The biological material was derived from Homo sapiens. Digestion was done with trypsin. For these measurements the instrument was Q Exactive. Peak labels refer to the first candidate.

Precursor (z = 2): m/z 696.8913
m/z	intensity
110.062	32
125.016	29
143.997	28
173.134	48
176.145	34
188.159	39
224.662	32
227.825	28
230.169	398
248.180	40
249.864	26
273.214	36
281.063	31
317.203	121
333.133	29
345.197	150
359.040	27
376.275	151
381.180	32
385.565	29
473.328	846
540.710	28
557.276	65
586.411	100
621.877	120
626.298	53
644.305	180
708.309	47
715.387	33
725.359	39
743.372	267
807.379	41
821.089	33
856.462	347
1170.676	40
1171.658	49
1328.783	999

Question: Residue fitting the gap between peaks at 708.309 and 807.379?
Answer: Taking the difference yields 99.070, in agreement with valine (V), residue mass 99.068.

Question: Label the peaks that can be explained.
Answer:
376.275,y1 +K[+229.1629]
473.328,y2 +P
586.411,y3 +I
345.197,b1 +[+229.1629]-D
708.309,b4 +M[+15.9949]ES
807.379,b5 +V
557.276,b3-CH4SO
644.305,b4-CH4SO
743.372,b5-CH4SO
856.462,b6-CH4SO
317.203,a1
230.169,tag ion

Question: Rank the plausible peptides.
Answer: [+229.1629]-DM[+15.9949]ESVIPK[+229.1629]
Est. probability: 0.98